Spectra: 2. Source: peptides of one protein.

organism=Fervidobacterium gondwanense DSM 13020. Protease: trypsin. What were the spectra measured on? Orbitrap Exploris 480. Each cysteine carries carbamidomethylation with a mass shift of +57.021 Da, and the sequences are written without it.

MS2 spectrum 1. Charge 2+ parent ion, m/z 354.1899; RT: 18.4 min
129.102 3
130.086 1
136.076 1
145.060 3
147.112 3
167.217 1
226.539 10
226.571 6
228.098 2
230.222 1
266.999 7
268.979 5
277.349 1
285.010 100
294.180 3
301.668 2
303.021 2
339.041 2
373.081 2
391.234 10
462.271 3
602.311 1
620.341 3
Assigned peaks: 147.112 [y1] | 294.180 [y2] | 391.234 [y3] | 462.271 [y4] | 620.341 [y6] | 145.060 [b2] | 129.102 [y1-H2O] | 130.086 [y1-NH3] | 301.668 [y6-H2O 2+] | 228.098 [b3-H2O]
Candidates:
  SGTAPFK: 0.99

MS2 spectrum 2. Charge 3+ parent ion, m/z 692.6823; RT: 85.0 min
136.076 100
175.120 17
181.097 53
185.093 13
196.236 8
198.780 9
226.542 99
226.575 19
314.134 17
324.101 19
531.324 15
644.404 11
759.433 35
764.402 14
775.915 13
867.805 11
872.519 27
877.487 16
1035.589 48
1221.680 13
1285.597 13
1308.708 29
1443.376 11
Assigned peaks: 175.120 [y1] | 531.324 [y4] | 644.404 [y5] | 759.433 [y6] | 872.519 [y7] | 1035.589 [y8] | 1221.680 [y10] | 1308.708 [y11] | 775.915 [y13 2+] | 324.101 [b2] | 136.076 [immonium Y]
Candidates:
  YCTTELSSVYLDILKDR: 0.99

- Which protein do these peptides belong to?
  Isoleucine--tRNA ligase (ileS, A0A1M7TER0).

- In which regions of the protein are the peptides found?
  SGTAPFK (569-575), YCTTELSSVYLDILKDR (705-721).

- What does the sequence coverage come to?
  24 of 912 residues covered (3%).